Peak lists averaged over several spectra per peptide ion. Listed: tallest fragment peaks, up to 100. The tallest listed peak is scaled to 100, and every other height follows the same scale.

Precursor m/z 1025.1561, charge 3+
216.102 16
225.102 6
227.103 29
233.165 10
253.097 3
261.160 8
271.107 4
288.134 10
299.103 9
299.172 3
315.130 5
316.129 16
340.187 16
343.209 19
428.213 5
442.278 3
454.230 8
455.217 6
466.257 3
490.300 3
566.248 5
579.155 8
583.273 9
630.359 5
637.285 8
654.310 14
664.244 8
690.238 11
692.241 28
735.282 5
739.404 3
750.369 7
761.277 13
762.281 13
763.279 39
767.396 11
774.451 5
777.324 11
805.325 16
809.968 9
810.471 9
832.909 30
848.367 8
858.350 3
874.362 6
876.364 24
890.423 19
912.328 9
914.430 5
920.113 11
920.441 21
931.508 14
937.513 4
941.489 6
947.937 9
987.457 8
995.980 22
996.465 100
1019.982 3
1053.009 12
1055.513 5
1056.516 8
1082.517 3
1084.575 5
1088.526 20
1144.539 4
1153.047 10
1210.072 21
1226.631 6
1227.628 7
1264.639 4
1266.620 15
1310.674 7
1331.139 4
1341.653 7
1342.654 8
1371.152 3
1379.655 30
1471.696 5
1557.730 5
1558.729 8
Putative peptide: LANAGLDYYNHN[Deamidated]LDTSPEFYGNIITTR
Estimated probability: 45%
Not ruled out: LANAGLDYYN[Deamidated]HNLDTSPEFYGNIITTR (40%); LAN[Deamidated]AGLDYYNHNLDTSPEFYGNIITTR (5%)
Protein match: Biotin synthase (bioB, P12996); Protein positions: 142-168
Assigned peaks for the first candidate:
b3	299.172
y4	490.300
y7	774.451
y8	937.513
y26+++	987.457
y9	1084.575
y20++	1210.072
y11	1310.674
y26-H2O++	1471.696

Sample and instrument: The analysed material came from Escherichia coli. Peptides were fragmented with HCD.